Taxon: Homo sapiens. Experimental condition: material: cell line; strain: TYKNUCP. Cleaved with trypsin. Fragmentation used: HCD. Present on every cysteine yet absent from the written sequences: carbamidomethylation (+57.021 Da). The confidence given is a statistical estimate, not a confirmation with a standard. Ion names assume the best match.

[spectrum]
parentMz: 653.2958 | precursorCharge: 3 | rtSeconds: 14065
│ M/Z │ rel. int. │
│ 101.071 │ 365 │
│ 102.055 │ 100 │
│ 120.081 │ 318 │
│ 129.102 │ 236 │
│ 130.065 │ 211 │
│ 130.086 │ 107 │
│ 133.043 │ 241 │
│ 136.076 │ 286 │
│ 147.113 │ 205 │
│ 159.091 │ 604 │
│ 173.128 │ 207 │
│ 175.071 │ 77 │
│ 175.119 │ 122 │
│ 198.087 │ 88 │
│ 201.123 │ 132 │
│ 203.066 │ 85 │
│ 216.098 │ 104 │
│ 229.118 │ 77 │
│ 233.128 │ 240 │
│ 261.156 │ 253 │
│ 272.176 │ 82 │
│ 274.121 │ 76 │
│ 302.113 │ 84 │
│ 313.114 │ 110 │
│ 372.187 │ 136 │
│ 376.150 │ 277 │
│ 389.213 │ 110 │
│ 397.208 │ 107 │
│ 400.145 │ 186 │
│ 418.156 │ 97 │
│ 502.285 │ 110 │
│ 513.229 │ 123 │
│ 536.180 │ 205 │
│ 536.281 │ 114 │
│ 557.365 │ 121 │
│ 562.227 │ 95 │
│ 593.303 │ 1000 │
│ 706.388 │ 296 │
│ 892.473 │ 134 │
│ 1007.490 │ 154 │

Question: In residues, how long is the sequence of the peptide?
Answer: The peptide is 16 residues long.

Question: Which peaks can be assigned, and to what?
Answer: 147.113 -> y(1) +K, 261.156 -> y(2) +N, 389.213 -> y(3) +Q, 536.281 -> y(4) +F, 593.303 -> y(5) +G, 706.388 -> y(6) +I, 892.473 -> y(7) +W, 1007.490 -> y(8) +D, 203.066 -> b(2) +DS, 418.156 -> b(4) +QS, 129.102 -> y(1)-H2O, 130.086 -> y(1)-NH3, 372.187 -> y(3)-NH3, 313.114 -> b(3)-H2O, 400.145 -> b(4)-H2O, 513.229 -> b(5)-H2O, 175.071 -> a(2), 173.128 -> internal SL-CO, 198.087 -> internal SQ-H2O, 201.123 -> internal SL, 216.098 -> internal SQ, 274.121 -> internal LC, 302.113 -> internal DW, 376.150 -> internal PYD, 536.180 -> internal CPYD, 562.227 -> internal PYDW, 101.071 -> Imm-Q, 120.081 -> Imm-F, 133.043 -> Imm-C(cam), 136.076 -> Imm-Y, 159.091 -> Imm-W

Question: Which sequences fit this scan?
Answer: DSQSLCPYDWIGFQNK
Match probability: 0.99